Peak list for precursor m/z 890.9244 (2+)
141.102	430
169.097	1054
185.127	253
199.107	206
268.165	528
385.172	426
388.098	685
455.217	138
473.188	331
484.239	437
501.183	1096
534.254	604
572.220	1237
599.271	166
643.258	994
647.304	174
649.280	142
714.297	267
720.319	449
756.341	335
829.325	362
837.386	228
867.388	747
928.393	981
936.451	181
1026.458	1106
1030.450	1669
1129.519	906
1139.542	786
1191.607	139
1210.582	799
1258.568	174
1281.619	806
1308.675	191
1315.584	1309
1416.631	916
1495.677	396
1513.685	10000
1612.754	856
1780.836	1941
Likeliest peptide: APVPTGEVYFADSFDR[+10.0083], 0.99
Mass error: -0.0 ppm
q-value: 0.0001
Precursor neutral mass: 1779.834 Da
Ion assignments:
141.102	430 "a2"
169.097	1054 "b2"
185.127	253 "y1"
199.107	206 "int PT"
268.165	528 "b3"
385.172	426 "int PTGE"
388.098	685 "unassigned"
455.217	138 "unassigned"
473.188	331 "unassigned"
484.239	437 "int PTGEV"
501.183	1096 "unassigned"
534.254	604 "y4"
572.220	1237 "unassigned"
599.271	166 "unassigned"
643.258	994 "unassigned"
647.304	174 "int PTGEVY"
649.280	142 "y5"
714.297	267 "unassigned"
720.319	449 "y6"
756.341	335 "unassigned"
829.325	362 "unassigned"
837.386	228 "unassigned"
867.388	747 "y7"
928.393	981 "unassigned"
936.451	181 "unassigned"
1026.458	1106 "unassigned"
1030.450	1669 "y8"
1129.519	906 "y9"
1139.542	786 "unassigned"
1191.607	139 "unassigned"
1210.582	799 "unassigned"
1258.568	174 "y10"
1281.619	806 "unassigned"
1308.675	191 "unassigned"
1315.584	1309 "y11"
1416.631	916 "y12"
1495.677	396 "y13-H2O"
1513.685	10000 "y13"
1612.754	856 "y14"
1780.836	1941 "p"

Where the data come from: organism=Homo sapiens. Cleavage enzyme: trypsin. Data were collected on Orbitrap Fusion Lumos. These are deconvoluted peaks, so an ion of higher charge, the precursor included, can appear at its 1+ m/z.